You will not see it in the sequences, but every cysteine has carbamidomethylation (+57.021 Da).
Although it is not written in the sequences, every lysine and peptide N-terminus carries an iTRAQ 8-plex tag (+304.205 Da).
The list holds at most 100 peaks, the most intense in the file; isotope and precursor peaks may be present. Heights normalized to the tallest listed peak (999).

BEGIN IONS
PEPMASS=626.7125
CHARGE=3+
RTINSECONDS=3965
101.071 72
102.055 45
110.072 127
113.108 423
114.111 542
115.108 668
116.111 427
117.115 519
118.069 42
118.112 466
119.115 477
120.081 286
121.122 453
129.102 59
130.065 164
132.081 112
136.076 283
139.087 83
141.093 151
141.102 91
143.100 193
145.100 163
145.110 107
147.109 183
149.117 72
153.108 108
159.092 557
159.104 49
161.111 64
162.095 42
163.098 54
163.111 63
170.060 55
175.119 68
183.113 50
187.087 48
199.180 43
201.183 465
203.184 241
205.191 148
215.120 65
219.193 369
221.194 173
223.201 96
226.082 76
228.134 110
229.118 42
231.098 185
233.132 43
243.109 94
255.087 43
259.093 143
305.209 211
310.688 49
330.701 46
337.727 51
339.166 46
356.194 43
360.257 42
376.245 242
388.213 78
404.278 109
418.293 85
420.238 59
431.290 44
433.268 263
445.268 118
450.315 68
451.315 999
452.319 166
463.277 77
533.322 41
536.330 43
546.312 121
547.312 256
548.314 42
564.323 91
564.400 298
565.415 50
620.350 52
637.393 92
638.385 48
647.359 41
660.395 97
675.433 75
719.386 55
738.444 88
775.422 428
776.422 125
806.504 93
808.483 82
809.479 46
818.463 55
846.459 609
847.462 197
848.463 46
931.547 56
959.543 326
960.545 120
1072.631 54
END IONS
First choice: QNLDALLNQLK (firm)
Mods: only the fixed ones
Share of listed intensity explained: 53%
Bond coverage: 9 of 10
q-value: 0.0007
Protein match: Cytoplasmic dynein 1 heavy chain 1 (DYNC1H1, Q14204)
Location: 1361-1371
Species: Homo sapiens
Neutral mass: 1877.116 Da
Order not fixed by the main ion series: N8-Q9
Peaks accounted for:
mz,ion
451.32,y1
115.11,tag reporter
846.46,b5
114.11,tag reporter
117.12,tag reporter
119.12,tag reporter
118.11,tag reporter
121.12,tag reporter
775.42,b4
116.11,tag reporter
113.11,tag reporter
959.54,b6
564.40,y2
433.27,b1
547.31,b2
305.21,whole tag
847.46,b5 isotope
452.32,y1 isotope
776.42,b4 isotope
960.55,b6 isotope
660.40,b3
806.50,y4
675.43,y3-NH3
101.07,imm. Q
931.55,a6
818.46,a5
1072.63,b7
848.46,b5 2nd isotope
356.19,int LNQ
548.31,b2 isotope

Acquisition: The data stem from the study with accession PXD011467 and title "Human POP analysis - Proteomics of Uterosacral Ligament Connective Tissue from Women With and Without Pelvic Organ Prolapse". Source organism: Homo sapiens. Sample details: material: uterosacral ligament connective tissue. Proteolytic enzyme: trypsin. The mass spectrometer was Q Exactive.